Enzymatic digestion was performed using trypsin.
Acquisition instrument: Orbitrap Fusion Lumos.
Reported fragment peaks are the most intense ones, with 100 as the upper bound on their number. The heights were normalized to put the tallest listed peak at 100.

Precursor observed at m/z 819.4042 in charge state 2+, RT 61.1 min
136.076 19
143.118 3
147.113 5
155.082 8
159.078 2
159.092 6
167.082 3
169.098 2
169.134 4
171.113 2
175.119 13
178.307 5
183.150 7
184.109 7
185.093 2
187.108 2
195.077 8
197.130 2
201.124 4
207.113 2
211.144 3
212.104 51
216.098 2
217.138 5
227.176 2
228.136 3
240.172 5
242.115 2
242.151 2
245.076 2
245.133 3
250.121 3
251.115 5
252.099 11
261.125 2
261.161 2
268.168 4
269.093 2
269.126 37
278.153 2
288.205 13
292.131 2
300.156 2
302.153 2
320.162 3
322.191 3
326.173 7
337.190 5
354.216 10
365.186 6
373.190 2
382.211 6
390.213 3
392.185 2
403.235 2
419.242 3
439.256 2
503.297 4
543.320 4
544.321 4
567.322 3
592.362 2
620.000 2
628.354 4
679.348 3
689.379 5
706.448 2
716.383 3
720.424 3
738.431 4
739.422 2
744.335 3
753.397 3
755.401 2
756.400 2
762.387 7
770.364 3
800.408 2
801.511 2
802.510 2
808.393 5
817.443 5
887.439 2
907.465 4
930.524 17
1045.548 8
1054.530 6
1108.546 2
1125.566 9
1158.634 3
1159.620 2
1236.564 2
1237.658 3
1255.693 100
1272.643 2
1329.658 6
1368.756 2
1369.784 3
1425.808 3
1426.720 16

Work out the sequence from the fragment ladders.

Taking the precursor at m/z 819.4042 with its charge of 2+, we get a neutral mass of 1636.794 Da.

Series: y; read from: C-terminus; start: water plus a proton (19.018):
y1 175.119: +156.101 = R
y2 288.205: +113.086 = L/I
y3 403.235: +115.030 = D
y5 679.348: +276.113 = a gap (could be E + F, in either order)
y6 808.393: +129.045 = E
y7 907.465: +99.072 = V
y8 1054.530: +147.065 = F
y9 1125.566: +71.036 = A
y10 1272.643: +147.077 = F
y11 1329.658: +57.015 = G
y12 1426.720: +97.062 = P
Subtract the last y ion from the whole peptide (MH+): 211.08 = a gap (could be N + P, in either order)

That gives [211.08 Da]PGFAFVE[276.113 Da]DLR; these steps do not settle the rest. L stands for leucine or isoleucine, which have the same mass.

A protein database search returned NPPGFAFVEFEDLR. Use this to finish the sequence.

NP accounts for the 211.08 gap (calc. 211.096).
FE accounts for the 276.113 gap (calc. 276.111).
Peptide mass: 1636.789 Da (calculated).

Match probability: 0.99
Ion assignments: 212.104 b2; 1426.720 y12; 288.205 y2; 175.119 y1; 1125.566 y9; 195.077 b2-NH3; 762.387 y13++; 184.109 a2; 1054.530 y8; 1329.658 y11; 808.393 y6; 907.465 y7; 679.348 y5; 1108.546 y9-NH3; 1272.643 y10; 373.190 internal-PGFA; 292.131 b3-NH3; 403.235 y3; 302.153 internal-PGF